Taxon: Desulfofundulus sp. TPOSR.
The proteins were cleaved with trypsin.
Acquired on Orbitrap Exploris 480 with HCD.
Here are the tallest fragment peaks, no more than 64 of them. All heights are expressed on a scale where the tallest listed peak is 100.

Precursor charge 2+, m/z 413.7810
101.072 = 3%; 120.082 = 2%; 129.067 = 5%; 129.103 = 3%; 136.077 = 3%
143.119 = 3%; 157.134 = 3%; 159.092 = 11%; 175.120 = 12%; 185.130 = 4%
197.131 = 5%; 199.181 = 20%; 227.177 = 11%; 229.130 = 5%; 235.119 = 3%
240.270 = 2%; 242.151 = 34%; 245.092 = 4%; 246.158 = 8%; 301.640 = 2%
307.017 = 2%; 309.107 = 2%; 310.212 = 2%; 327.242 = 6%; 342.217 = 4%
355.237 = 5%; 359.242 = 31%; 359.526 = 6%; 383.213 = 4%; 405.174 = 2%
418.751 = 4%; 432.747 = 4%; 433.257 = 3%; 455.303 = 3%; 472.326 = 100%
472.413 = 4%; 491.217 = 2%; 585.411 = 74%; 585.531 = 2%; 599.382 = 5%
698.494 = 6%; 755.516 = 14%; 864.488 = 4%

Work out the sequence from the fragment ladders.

The precursor at m/z 413.7810 with charge 2+ has a neutral mass of 825.547 Da.

Reading the y ions from the C-terminus, with water plus a proton (19.018) as the start:
y1 175.120: +156.102 = R
y2 246.158: +71.038 = A
y3 359.242: +113.084 = L/I
y4 472.326: +113.084 = L/I
y5 585.411: +113.085 = L/I
y6 698.494: +113.083 = L/I
y7 755.516: +57.022 = G
From the final y ion to the whole peptide (MH+): 71.04 = A

The b series goes from the N-terminus, and its starting value is a proton (1.007):
b? 129.067: +128.060 = possibly Q, or A + G
b? 242.151: +113.084 = L/I
b? 355.237: +113.086 = L/I

This spectrum was matched to AGLILLAR, which has a computed mass of 825.544 Da. Caveat: nothing in these steps tells L from I.

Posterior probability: 99%
Ion assignments: y1 (175.120), y2 (246.158), y3 (359.242), y4 (472.326), y5 (585.411), y6 (698.494), y7 (755.516), b2 (129.067), b3 (242.151), b4 (355.237), y2-17 (229.130), y3-17 (342.217), y4-17 (455.303), a2 (101.072), a4 (327.242), internal LA-28 (157.134), internal LA (185.130), internal LI-28 (199.181), internal LI (227.177)